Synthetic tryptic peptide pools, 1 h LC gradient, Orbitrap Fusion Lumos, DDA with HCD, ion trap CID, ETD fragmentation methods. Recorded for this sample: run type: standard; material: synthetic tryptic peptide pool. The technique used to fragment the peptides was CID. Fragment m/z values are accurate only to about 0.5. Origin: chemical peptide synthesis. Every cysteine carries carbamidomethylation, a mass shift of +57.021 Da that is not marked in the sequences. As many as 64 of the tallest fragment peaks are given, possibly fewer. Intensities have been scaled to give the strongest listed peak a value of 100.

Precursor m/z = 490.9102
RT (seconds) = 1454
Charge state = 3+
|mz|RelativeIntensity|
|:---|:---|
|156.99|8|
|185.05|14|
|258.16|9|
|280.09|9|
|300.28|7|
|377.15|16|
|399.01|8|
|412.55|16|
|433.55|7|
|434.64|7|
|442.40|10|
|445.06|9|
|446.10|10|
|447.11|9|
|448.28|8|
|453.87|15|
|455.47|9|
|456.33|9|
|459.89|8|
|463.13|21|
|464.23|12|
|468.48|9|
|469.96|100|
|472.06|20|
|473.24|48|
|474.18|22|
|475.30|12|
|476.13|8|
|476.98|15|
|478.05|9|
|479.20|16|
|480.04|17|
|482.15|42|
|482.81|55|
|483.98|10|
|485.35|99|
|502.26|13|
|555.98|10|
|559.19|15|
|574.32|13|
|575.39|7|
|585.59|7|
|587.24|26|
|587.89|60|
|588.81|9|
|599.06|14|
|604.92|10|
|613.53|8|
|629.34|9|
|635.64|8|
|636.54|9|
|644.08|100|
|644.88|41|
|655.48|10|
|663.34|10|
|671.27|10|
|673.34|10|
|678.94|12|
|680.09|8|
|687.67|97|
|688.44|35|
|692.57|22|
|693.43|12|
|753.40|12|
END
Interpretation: PSLGFPAQM[Oxidation]NHQK
Estimated confidence: 0.99
Modified residues: oxidation on M9 | Theoretical neutral mass: 1469.7085 Da | Precursor error: +0.2 ppm | Share of listed intensity explained: 35% | Bond coverage: 7 of 12 | Order not fixed by the main ion series: G4-F5, A7-Q8, N10-K13
Identified fragments: y11 2+ = 644.08; y8 2+ = 485.35; y12 2+ = 687.67; b9 2+ = 473.24; y10 2+ = 587.24; b11 2+ or b6 = 599.06; b2 = 185.05; b5 = 502.26; y5 = 673.34; b3-H2O = 280.09; y2-NH3 = 258.16; a2 = 156.99; b6 2+ = 300.28